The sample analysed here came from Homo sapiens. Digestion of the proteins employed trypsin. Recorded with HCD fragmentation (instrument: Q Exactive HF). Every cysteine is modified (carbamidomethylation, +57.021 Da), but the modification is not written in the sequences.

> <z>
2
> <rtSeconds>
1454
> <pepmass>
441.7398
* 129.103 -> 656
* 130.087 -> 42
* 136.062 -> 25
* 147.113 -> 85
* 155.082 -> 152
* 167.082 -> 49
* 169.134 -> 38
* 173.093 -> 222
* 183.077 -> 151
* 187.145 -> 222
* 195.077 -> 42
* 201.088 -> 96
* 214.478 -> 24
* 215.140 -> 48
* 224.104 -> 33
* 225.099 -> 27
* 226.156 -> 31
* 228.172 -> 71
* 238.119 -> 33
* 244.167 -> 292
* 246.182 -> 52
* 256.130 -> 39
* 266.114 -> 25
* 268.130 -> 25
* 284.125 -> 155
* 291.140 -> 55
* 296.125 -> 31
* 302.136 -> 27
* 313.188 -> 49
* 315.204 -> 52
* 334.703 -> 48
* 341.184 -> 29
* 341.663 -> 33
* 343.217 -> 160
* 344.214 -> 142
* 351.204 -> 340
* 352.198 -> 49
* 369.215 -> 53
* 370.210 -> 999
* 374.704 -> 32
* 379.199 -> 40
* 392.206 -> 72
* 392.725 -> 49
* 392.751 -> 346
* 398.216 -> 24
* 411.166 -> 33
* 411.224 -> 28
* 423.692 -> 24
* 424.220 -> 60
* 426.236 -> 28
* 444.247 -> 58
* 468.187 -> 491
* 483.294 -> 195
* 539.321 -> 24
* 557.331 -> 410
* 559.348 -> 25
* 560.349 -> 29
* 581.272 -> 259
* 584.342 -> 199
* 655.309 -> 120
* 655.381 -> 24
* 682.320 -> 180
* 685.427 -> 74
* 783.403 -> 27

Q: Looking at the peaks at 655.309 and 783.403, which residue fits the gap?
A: The observed gap, 128.094, agrees with the residue mass of lysine (K), 128.095.

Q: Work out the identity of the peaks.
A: y(1)-H2O+ (129.10); y(1)-NH3+ (130.09); y(1)+ (147.11); b(2)+ (228.17); y(2)+ (246.18); y(3)-H3PO4+ (315.20); y(6)-H3PO4++ (343.22); y(6)++ (392.21); p-H3PO4++ (392.75); y(4)-H3PO4+ (444.25); b(5)-H3PO4+ (539.32); y(5)-H3PO4+ (557.33); y(5)+ (655.31); y(6)-H3PO4+ (685.43); y(6)+ (783.40)

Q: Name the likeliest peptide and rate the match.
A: VKIES[+79.9663]VK
Probability correct: 99%
Next best: n/a